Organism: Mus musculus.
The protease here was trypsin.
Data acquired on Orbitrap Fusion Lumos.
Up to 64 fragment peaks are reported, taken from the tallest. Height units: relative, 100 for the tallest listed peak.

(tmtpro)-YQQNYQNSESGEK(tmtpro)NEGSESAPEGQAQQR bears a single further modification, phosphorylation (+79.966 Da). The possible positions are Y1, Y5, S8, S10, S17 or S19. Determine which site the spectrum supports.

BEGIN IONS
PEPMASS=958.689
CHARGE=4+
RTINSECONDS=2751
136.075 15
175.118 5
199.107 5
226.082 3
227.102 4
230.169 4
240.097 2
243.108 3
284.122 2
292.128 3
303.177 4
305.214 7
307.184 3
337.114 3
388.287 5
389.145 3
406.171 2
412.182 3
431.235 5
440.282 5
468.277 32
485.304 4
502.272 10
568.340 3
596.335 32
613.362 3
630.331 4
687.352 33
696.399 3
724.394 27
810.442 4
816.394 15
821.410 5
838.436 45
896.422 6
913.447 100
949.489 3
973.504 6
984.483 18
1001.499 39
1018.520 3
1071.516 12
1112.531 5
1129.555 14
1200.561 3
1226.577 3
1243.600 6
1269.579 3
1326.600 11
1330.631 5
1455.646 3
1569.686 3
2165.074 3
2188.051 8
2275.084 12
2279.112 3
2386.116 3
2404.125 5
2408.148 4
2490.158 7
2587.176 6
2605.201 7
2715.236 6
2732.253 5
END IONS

Site = S17; peptide = (tmtpro)-YQQNYQNSESGEK(tmtpro)NEGS(ph)ESAPEGQAQQR. The ions y10 at 1071.516 and y11 at 1200.561 fit S17 and not S19. The signal assigned to b13 at 2165.074, b14 at 2279.112 and b15 at 2408.148 is compatible with S17 and not with S10. What is seen for b8 at 1330.631, b13 at 2165.074 and b15 at 2408.148 fits S17 and does not fit S8.

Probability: 99%
Ions assigned: 136.075 = imm Y | 175.118 = y1 | 199.107 = int(PE-CO) | 227.102 = int(PE) | 243.108 = int(QN) | 284.122 = int(PEG) | 292.128 = int(YQ) | 303.177 = y2 | 305.214 = whole tag | 406.171 = int(QNY) | 412.182 = int(PEGQ) | 431.235 = y3 | 440.282 = a1 | 468.277 = b1 | 502.272 = y4 | 568.340 = a2 | 596.335 = b2 | 630.331 = y5 | 687.352 = y6 | 696.399 = a3 | 724.394 = b3 | 810.442 = a4 | 816.394 = y7 | 821.410 = b4-NH3 | 838.436 = b4 | 896.422 = y8-NH3 | 913.447 = y8 | 973.504 = a5 | 984.483 = y9 | 1001.499 = b5 | 1071.516 = y10 | 1112.531 = b6-NH3 | 1129.555 = b6 | 1200.561 = y11 | 1226.577 = b7-NH3 | 1243.600 = b7 | 1269.579 = y12-H3PO4 | 1326.600 = y13-H3PO4 | 1330.631 = b8 | 1455.646 = y14-H3PO4 | 1569.686 = y15-H3PO4 | 2165.074 = b13 | 2188.051 = y18-H3PO4 | 2275.084 = y19-H3PO4 | 2279.112 = b14 | 2404.125 = y20-H3PO4 | 2408.148 = b15 | 2605.201 = y22-H3PO4